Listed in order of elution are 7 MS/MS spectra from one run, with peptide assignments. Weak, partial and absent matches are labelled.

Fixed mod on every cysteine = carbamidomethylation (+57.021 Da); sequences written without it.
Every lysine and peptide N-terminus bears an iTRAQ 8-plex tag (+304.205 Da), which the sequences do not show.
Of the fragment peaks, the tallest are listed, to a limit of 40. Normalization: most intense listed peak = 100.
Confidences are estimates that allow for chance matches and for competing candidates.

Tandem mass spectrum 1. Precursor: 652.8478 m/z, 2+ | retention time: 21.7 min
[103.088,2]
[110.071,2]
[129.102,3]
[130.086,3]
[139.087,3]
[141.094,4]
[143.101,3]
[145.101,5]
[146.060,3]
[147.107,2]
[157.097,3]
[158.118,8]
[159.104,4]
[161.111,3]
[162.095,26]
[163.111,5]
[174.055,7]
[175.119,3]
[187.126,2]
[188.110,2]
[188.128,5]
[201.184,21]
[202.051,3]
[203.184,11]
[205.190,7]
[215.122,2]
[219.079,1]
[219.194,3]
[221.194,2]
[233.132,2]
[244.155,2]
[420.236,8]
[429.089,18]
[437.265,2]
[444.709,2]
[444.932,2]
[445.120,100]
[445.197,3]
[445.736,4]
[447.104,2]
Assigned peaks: nothing assigned
Proposed peptide: no confident match

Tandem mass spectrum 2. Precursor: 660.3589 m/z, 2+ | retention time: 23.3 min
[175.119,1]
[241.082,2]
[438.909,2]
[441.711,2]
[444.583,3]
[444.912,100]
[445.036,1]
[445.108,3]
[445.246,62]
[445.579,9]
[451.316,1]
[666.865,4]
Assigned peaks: nothing assigned
Proposed peptide: none found

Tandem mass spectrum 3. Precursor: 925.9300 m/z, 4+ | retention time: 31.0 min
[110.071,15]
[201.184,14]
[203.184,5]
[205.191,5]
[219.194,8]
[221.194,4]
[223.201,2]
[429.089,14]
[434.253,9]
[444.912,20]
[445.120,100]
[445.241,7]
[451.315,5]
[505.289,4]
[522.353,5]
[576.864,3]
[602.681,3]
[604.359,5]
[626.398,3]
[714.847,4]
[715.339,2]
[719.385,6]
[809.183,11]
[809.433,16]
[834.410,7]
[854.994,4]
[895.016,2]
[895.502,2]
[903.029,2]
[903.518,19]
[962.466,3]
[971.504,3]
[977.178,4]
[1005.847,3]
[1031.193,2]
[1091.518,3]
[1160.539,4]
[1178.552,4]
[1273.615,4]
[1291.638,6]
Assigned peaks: nothing assigned
Proposed peptide: no peptide assigned

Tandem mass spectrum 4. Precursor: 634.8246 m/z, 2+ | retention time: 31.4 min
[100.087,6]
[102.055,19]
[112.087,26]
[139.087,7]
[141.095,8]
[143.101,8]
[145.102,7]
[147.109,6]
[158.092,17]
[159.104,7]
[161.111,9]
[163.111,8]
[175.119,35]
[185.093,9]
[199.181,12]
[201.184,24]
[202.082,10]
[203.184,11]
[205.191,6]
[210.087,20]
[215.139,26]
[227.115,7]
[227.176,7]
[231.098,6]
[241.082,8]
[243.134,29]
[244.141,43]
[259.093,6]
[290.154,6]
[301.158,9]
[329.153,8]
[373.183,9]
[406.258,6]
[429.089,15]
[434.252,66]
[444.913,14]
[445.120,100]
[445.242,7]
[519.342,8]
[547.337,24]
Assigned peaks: nothing assigned
Proposed peptide: unknown

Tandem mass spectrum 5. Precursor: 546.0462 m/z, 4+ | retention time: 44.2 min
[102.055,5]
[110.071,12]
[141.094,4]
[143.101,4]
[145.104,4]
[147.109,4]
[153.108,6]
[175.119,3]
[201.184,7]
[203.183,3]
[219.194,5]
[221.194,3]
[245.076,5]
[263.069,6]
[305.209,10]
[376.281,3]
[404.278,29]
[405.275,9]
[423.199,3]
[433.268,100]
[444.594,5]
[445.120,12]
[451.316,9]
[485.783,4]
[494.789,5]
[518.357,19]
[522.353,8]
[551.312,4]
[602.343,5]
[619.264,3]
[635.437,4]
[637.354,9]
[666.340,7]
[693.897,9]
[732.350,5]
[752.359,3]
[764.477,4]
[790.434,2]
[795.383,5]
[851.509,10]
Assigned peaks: nothing assigned
Proposed peptide: no peptide assigned

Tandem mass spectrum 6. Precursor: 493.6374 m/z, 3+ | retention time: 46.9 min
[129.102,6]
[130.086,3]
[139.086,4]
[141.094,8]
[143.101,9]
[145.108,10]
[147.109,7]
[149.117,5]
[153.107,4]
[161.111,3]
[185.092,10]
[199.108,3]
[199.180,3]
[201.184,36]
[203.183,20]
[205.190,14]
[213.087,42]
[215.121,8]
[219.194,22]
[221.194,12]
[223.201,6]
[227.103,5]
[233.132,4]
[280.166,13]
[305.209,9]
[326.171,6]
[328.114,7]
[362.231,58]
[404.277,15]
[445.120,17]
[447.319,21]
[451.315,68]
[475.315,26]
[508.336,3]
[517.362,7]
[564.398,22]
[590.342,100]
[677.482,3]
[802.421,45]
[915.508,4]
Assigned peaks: 185.092 internal DP-CO, 213.087 internal DP, 305.209 whole tag, 326.171 internal IDP, 328.114 internal DPD, 362.231 b1+, 447.319 a2+, 451.315 y1+, 475.315 b2+, 564.398 y2+, 590.342 b3+, 677.482 y3+, 802.421 b5+, 915.508 b6+
Proposed peptide: GIDPDLLK, 95%
Explained intensity: 63%
From protein: Growth hormone receptor (Ghr, P16310)
Order taken from the database: P4-D5

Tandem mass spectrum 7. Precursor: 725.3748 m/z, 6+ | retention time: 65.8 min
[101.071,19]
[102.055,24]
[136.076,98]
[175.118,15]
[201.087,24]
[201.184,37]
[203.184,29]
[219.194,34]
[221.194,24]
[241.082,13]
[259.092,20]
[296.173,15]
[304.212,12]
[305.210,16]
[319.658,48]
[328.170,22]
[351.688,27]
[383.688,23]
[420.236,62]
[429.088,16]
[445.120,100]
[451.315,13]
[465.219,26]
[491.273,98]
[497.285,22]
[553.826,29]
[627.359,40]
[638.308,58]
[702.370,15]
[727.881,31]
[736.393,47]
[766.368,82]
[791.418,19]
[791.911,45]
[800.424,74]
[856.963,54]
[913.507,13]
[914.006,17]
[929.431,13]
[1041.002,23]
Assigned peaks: nothing assigned
Proposed peptide: none found

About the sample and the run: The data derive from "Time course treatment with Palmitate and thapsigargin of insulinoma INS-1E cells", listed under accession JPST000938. Taxonomy: Rattus rattus. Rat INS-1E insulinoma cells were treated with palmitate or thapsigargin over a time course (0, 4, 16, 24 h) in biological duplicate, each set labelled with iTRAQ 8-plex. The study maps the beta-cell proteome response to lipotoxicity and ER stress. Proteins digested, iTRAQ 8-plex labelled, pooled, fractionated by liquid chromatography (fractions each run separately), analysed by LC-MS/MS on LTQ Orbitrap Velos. Protein digestion was performed with trypsin. Data were collected with HCD fragmentation on LTQ Orbitrap Velos.